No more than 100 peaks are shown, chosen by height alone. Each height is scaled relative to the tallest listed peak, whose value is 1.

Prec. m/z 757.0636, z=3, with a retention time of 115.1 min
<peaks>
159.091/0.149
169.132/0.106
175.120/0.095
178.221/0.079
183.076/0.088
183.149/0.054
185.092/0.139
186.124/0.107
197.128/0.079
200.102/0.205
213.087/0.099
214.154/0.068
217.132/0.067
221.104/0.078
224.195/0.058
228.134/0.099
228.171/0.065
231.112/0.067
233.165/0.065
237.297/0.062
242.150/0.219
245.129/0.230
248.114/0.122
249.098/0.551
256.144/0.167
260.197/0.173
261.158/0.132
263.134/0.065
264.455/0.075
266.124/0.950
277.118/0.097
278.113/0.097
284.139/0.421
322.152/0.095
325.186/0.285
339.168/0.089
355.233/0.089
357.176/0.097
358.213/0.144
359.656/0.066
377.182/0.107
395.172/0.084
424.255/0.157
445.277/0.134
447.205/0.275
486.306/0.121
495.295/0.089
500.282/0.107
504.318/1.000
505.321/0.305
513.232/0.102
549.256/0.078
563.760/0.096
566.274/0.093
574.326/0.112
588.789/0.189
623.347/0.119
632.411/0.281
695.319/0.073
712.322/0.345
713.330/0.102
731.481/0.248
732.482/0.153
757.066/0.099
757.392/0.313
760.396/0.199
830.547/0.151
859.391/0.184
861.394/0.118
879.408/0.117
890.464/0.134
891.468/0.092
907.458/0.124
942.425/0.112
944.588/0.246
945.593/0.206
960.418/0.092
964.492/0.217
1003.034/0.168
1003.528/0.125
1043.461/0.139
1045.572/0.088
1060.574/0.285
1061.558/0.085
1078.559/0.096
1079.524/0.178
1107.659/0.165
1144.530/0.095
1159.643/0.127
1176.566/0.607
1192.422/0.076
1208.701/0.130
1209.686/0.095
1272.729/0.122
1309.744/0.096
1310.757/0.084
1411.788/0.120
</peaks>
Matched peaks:
m/z 260.197: y2
m/z 504.318: y4
m/z 632.411: y5
m/z 731.481: y6
m/z 830.547: y7
m/z 944.588: y8
m/z 1107.659: y9
m/z 1208.701: y10
m/z 1309.744: y11
m/z 266.124: b2
m/z 549.256: b4
m/z 712.322: b5
m/z 859.391: b6
m/z 486.306: y4-H2O
m/z 248.114: b2-H2O
m/z 249.098: b2-NH3
m/z 942.425: b7-H2O
m/z 1043.461: b8-H2O
m/z 1144.530: b9-H2O
m/z 757.066: parent 3+
m/z 358.213: internal PFL
m/z 377.182: internal YNV
m/z 447.205: internal PWY
m/z 513.232: internal YFTT
m/z 695.319: internal PWYFT
m/z 159.091: imm. W
m/z 505.321: y4 isotope
m/z 713.330: b5 isotope
m/z 732.482: y6 isotope
m/z 945.593: y8 isotope
m/z 1310.757: y11 isotope
Peptide call: HQPWYFTTTYNVVKPFLK (0.99)
Monoisotopic mass: 2268.1732 Da
Mass error: -1.8 ppm
Bonds covered: 13 of 17
Precursor neutral mass: 2268.169 Da
Cleavage: one end was not made by the enzyme

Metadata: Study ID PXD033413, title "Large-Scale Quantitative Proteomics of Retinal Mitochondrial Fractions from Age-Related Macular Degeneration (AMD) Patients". The origin of the sample is Homo sapiens. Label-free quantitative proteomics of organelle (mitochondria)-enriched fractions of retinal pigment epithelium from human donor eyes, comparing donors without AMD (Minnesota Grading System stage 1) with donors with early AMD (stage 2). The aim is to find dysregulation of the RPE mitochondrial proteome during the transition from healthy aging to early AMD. Sample conditions: material: retinal pigment epithelium, organelle-enriched fraction; clinical group: early AMD (Minnesota Grading System stage 2). Cleavage enzyme: trypsin. The peptides were measured on Orbitrap Fusion Lumos.